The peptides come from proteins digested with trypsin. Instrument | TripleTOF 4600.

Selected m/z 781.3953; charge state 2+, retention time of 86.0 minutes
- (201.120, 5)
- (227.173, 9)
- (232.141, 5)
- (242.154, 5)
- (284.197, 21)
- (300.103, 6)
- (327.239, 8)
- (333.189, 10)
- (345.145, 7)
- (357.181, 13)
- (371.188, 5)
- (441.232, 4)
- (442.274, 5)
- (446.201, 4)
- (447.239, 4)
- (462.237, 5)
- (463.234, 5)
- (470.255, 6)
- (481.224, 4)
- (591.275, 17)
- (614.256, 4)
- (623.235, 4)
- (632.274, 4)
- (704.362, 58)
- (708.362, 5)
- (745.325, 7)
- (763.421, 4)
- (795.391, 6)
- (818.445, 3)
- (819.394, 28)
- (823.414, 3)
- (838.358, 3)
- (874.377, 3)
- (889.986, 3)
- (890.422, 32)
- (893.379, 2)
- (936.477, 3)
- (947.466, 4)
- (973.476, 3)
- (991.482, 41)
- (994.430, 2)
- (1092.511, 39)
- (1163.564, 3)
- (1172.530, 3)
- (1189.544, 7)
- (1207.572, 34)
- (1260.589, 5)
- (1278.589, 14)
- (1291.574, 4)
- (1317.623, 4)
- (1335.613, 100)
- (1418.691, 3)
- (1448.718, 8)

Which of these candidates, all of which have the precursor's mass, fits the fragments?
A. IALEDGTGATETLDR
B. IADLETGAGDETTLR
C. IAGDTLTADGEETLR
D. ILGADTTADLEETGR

ILGADTTADLEETGR, listed as D. Matching the b and y ions to the spectrum gives 0 for A, 0 for B, 6 for C and 14 for D.

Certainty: 0.99
Ions assigned:
| m/z | ion |
|---|---|
| 227.173 | b2 |
| 232.141 | y2 |
| 284.197 | b3 |
| 333.189 | y3 |
| 345.145 | int. GADT |
| 462.237 | y4 |
| 470.255 | b5 |
| 591.275 | y5 |
| 704.362 | y6 |
| 819.394 | y7 |
| 890.422 | y8 |
| 973.476 | y9-H2O |
| 991.482 | y9 |
| 1092.511 | y10 |
| 1189.544 | y11-H2O |
| 1260.589 | y12-H2O |
| 1278.589 | y12 |
| 1335.613 | y13 |